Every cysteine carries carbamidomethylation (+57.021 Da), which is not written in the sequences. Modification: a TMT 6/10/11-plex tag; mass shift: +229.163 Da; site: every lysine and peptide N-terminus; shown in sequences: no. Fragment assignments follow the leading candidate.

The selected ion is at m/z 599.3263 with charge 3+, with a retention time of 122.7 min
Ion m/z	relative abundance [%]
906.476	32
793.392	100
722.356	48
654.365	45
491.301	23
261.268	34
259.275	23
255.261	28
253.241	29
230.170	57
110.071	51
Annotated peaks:
491.301,y2 +DK
654.365,y3 +Y
722.356,b4
793.392,b5 +A
906.476,b6 +I
110.071,imm(H)
230.170,cleaved tag
Proposed peptide: DFETAIVHYDK
Chance of being right: 99%
Mods: only the fixed ones
Calculated mass: 1794.9558 Da
Explained intensity: 76%
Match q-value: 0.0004
From protein: Stress-induced-phosphoprotein 1 (MGAL_10B006565, A0A8B6HJH3)
Protein positions: 257-267
Neutral mass: 1794.957 Da

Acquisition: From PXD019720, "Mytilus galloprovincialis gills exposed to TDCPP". Source species: Mytilus galloprovincialis. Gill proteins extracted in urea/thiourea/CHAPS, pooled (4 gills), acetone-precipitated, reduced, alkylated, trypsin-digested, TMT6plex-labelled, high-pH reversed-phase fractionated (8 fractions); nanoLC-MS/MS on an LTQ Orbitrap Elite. The sample: run type: fraction series; material: gills; mixed conditions: control, solvent control (acetone) and TDCPP 10 µg/L at 7 and 28 days; extract: high pH reversed-phase peptide fraction; fraction: fraction 3. Protease for the digest: trypsin. Data acquired on LTQ Orbitrap Elite.